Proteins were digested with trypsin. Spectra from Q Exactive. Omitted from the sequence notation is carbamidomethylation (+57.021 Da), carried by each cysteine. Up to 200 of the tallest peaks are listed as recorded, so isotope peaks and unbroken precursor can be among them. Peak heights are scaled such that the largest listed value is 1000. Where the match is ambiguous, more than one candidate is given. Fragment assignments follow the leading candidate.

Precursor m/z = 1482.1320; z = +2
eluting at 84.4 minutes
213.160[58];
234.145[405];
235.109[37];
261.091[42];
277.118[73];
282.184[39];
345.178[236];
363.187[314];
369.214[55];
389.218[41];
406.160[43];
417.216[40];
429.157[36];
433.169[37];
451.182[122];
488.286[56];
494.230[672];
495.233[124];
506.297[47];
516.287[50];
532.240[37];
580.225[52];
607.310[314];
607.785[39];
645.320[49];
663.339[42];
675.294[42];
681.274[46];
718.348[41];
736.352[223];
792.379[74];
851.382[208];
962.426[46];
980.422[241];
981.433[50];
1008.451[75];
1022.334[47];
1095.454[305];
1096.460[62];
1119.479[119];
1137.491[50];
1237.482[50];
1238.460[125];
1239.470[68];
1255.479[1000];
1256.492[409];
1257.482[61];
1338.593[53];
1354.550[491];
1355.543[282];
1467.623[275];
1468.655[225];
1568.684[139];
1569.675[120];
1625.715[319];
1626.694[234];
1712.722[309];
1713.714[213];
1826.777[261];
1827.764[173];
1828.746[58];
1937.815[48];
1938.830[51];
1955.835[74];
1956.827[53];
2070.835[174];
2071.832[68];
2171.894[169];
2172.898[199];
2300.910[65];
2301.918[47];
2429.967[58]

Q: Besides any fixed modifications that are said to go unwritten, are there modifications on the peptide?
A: Modifications to report: none.

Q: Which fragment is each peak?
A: 234.145 [y2]; 363.187 [y3]; 494.230 [y4]; 607.310 [y5]; 736.352 [y6]; 851.382 [y7]; 980.422 [y8]; 1095.454 [y9]; 1255.479 [y10]; 1354.550 [y11]; 1467.623 [y12]; 1568.684 [y13]; 1625.715 [y14]; 1712.722 [y15]; 1826.777 [y16]; 1955.835 [y17]; 2070.835 [y18]; 2171.894 [y19]; 2300.910 [y20]; 2429.967 [y21]; 213.160 [b2]; 663.339 [b6]; 792.379 [b7]; 1008.451 [b9]; 1137.491 [b10]; 1338.593 [b12]; 345.178 [y3-H2O]; 718.348 [y6-H2O]; 962.426 [y8-H2O]; 1237.482 [y10-H2O]; 1238.460 [y10-NH3]; 1937.815 [y17-H2O]; 282.184 [b3-H2O]; 369.214 [b4-H2O]; 516.287 [b5-H2O]; 645.320 [b6-H2O]; 1119.479 [b10-H2O]; 235.109 [internal SF]; 261.091 [internal ME]; 277.118 [internal FE]; 406.160 [internal FEE]; 451.182 [internal SSFE]; 495.233 [y4 13C]; 981.433 [y8 13C]; 1096.460 [y9 13C]; 1239.470 [y10-NH3 13C]; 1256.492 [y10 13C]; 1355.543 [y11 13C]; 1569.675 [y13 13C]; 1713.714 [y15 13C]; 1938.830 [y17-H2O 13C]; 1956.827 [y17 13C]; 2071.832 [y18 13C]; 2172.898 [y19 13C]; 2301.918 [y20 13C]

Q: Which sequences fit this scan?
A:
  VLSSFEETDENSGTLVCDEDEIMESK, probability 99%